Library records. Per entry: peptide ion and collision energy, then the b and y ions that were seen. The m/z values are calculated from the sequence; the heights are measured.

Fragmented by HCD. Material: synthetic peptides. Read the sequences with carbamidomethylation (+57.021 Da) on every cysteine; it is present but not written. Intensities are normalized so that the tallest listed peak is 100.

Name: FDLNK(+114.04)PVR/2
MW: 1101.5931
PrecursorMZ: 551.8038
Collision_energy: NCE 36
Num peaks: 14
175.119 31 y1
263.103 47 b2
274.187 5 y2
307.193 4 y4++
364.214 4 y5++
371.240 100 y3
376.187 4 b3
420.756 4 y6++
490.230 2 b4
613.378 55 y4
727.421 93 y5
732.367 3 b5
840.505 60 y6
955.532 45 y7

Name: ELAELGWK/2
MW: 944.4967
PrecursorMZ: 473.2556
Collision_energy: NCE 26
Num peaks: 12
147.113 14 y1
243.134 13 b2
314.171 7 b3
333.192 9 y2
352.192 24 y6++
390.214 79 y3
408.734 4 y7++
443.214 1 b4
503.298 91 y4
632.340 44 y5
703.377 100 y6
816.461 4 y7

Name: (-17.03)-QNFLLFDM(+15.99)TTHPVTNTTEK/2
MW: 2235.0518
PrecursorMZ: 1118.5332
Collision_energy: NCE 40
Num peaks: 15
147.113 10 y1
226.082 9 b2
276.155 6 y2
373.151 100 b3
377.203 9 y3
478.251 7 y4
486.235 37 b4
592.294 6 y5
599.319 9 b5
693.341 12 y6
746.387 1 b6
792.410 3 y7
889.463 27 y8
1026.521 3 y9
1127.569 2 y10

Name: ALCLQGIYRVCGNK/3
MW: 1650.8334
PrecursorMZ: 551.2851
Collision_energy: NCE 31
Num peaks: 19
147.113 5 y1
185.128 14 b2
261.156 2 y2
318.177 4 y3
345.159 13 b3
448.724 3 y7++
478.208 5 y4
505.266 2 y8++
533.777 24 y9++
577.276 2 y5
597.806 37 y10++
654.348 49 y11++
733.377 3 y6
734.363 100 y12++
790.905 4 y13++
896.441 8 y7
1009.525 1 y8
1066.546 15 y9
1194.605 8 y10

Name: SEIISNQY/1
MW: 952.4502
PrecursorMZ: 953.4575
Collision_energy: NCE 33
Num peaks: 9
182.081 3 y1
217.082 88 b2
310.140 26 y2
330.166 100 b3
424.183 7 y3
443.250 14 b4
530.282 6 b5
644.325 5 b6
772.384 7 b7

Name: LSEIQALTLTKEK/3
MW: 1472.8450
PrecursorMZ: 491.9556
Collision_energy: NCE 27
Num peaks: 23
147.113 3 y1
201.123 15 b2
276.155 3 y2
309.695 2 y5++
330.166 7 b3
360.219 4 y6++
404.250 4 y3
416.761 2 y7++
443.250 2 b4
452.279 3 y8++
505.298 11 y4
516.308 12 y9++
571.309 2 b5
572.850 23 y10++
618.382 12 y5
637.372 38 y11++
642.346 9 b6
680.888 100 y12++
719.430 30 y6
832.514 11 y7
903.551 17 y8
1031.609 8 y9
1144.694 2 y10

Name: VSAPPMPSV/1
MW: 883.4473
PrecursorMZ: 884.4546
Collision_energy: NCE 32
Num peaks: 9
205.118 1 y2
302.171 22 y3
355.198 2 b4
433.212 3 y4
452.250 4 b5
530.264 5 y5
583.291 8 b6
627.317 100 y6
698.354 3 y7

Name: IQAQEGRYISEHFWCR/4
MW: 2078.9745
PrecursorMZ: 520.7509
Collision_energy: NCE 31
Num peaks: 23
175.119 6 y1
242.150 13 b2
313.187 2 b3
334.652 1 y4++
335.150 6 y2
403.182 20 y5++
467.703 2 y6++
504.238 8 y11+++
511.219 4 y7++
521.229 29 y3
547.253 6 y12+++
589.939 11 y13+++
613.618 100 y14+++
649.293 1 y9++
656.304 17 y15+++
668.297 42 y4
755.854 10 y11++
805.356 10 y5
820.375 20 y12++
884.405 14 y13++
919.923 6 y14++
934.399 2 y6
1021.431 7 y7

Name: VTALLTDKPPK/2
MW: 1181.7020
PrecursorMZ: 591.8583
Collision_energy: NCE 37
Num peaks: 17
147.113 7 y1
201.123 12 b2
244.166 21 y2
272.160 12 b3
341.218 100 y3
385.245 5 b4
399.740 3 y7++
456.282 2 y8++
469.313 21 y4
491.800 2 y9++
542.324 2 y10++
584.340 5 y5
685.388 20 y6
798.472 17 y7
911.556 5 y8
982.593 6 y9
1083.641 2 y10

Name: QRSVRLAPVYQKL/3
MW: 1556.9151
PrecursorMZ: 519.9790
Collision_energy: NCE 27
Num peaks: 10
132.102 5 y1
260.197 17 y2
314.188 2 b5++
406.248 4 b7++
454.775 1 b8++
504.309 35 b9++
585.841 55 b10++
649.870 100 b11++
713.917 11 b12++
747.440 1 y6

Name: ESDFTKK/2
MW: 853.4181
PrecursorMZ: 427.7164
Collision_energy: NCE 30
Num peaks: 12
147.113 78 y1
217.082 12 b2
262.166 33 y4++
275.208 59 y2
319.679 34 y5++
332.109 2 b3
363.195 37 y6++
376.255 100 y3
523.324 88 y4
638.351 76 y5
708.320 33 b6
725.383 42 y6